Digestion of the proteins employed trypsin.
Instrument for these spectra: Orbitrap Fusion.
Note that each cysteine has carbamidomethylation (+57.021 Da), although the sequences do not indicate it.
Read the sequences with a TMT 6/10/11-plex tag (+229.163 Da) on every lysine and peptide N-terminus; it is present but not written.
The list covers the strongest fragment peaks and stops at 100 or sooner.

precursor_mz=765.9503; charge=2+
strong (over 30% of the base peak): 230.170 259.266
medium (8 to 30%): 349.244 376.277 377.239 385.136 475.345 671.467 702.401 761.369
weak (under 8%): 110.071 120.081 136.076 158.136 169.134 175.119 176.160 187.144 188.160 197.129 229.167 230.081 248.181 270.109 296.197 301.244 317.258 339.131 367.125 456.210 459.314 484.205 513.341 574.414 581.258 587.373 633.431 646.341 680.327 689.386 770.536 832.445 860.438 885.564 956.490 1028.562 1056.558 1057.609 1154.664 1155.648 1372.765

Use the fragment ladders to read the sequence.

With m/z 765.9503 and charge 2+, the precursor has a neutral mass of 1529.886 Da.

y series, read from the C-terminus, beginning at water plus a proton (19.018):
y1 376.277: +357.259 = K(+229.16)
y2 475.345: +99.068 = V
y3 574.414: +99.069 = V
y4 671.467: +97.053 = P
y5 770.536: +99.069 = V
y6 885.564: +115.028 = D
y8 1057.609: +172.045 = a gap (could be D + G, in either order)
y9 1154.664: +97.055 = P
Going from the last y ion to the whole peptide (MH+): 376.23 = F with the terminal +229.16

b ladder, read from the N-terminal end, beginning with a proton (1.007):
b1 377.239: +376.232 = F with the terminal +229.16
b(n) 646.341: +269.102 = a gap of unknown composition
b(n) 761.369: +115.028 = D
b(n) 860.438: +99.069 = V
b(n) 1056.558: +196.120 = a gap (could be P + V, in either order)
Gap between the last b ion and the whole peptide (MH+, less water): 456.32 = a gap (could be K(+229.16) + V, in either order)

Putting the steps together: FP[gap 172.045]DVPVVK. This is not a full sequence.

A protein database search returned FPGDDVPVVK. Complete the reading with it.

GD weighs 172.048, for the gap of 172.045.
Calculated mass 1529.886 Da; observed 1529.886 Da.

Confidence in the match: 99%
Ions assigned: {"Imm-F": 120.081, "tag ion": 230.170, "int PGD": 270.109, "int VPV": 296.197, "a1": 349.244, "y1": 376.277, "b1": 377.239, "int PGDD": 385.136, "y2": 475.345, "int PGDDV": 484.205, "y3": 574.414, "int PGDDVP": 581.258, "b4": 646.341, "y4": 671.467, "b5": 761.369, "y5": 770.536, "a6": 832.445, "b6": 860.438, "y6": 885.564, "a8": 1028.562, "b8": 1056.558, "y8": 1057.609, "y9": 1154.664}